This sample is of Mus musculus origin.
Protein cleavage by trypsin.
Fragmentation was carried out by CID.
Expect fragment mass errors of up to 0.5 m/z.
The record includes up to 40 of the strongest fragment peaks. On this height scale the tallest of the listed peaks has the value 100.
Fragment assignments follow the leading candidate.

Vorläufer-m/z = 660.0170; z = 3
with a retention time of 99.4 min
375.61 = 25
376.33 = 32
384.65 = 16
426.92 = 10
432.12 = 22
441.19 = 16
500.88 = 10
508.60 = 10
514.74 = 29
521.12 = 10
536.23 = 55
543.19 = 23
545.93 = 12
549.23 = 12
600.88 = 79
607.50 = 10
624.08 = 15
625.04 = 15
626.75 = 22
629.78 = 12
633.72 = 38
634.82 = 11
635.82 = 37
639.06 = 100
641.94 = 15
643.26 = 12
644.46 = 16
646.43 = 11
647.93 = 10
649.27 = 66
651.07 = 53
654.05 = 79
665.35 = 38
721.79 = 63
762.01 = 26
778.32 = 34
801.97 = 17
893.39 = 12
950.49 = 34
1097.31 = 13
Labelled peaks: 376.33 [y1+], 536.23 [y2+], 543.19 [b9++], 600.88 [b10++], 639.06 [y9++], 644.46 [b4+], 649.27 [y3+], 654.05 [precursor-H2O+++], 665.35 [b11++], 721.79 [b12++], 778.32 [y4+], 801.97 [b13++], 893.39 [y5+]
Top hit: [TMT6plex]-YPPGGSVPTDEIC[Carbamidomethyl]K[TMT6plex]
Estimated confidence: firm, 99%
Other contenders: none close
Mods: a TMT 6/10/11-plex tag on the N-terminus, carbamidomethylation on C13 and a TMT 6/10/11-plex tag on K14
Elemental formula: C82[13C]8H142N18[15N]2O27S
Monoisotopic mass: 1977.0283 Da
Share of listed intensity explained: 55%
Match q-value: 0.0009
Protein: Mucin-2 (Muc2, Q80Z19)
Position in protein: 1194-1207